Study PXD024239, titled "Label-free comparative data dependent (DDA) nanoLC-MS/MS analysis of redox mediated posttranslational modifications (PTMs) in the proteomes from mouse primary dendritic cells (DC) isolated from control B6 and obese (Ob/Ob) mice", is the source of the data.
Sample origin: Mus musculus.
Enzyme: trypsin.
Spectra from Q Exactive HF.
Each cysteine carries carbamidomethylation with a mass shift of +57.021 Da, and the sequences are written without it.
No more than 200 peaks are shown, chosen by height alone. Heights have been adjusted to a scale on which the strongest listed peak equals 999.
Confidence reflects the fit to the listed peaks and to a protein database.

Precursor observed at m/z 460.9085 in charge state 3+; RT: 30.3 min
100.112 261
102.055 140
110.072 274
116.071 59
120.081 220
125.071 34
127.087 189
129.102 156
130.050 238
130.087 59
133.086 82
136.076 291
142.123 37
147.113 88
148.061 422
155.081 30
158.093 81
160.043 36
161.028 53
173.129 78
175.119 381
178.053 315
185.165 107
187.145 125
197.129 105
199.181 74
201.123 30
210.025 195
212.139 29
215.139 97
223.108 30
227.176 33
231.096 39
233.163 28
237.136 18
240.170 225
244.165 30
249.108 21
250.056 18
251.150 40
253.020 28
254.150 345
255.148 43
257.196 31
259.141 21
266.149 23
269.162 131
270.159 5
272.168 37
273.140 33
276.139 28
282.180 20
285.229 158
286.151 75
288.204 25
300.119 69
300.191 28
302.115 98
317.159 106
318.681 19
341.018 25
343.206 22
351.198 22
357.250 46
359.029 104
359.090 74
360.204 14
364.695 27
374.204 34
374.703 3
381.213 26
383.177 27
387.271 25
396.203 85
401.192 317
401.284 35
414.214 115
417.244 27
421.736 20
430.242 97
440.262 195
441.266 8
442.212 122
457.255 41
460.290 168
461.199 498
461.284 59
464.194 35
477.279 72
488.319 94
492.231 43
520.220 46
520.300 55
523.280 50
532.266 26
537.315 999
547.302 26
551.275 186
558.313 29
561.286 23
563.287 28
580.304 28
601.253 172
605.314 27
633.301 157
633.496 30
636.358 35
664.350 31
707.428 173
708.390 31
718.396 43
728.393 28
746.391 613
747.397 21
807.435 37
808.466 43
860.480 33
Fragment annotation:
y1	148.061
y2	249.108
b5	520.220
b6	633.301
b6++	317.159
b7	746.391
b8++	430.242
y1-H2O	130.050
y2-H2O	231.096
b7-H2O	728.393
b7-H2O++	364.695
a5	492.231
a6	605.314
a7	718.396
E immonium	102.055
H immonium	110.072
b7 iso1	747.397
Suggested sequence: TSHGHLLLVSSTE - 55%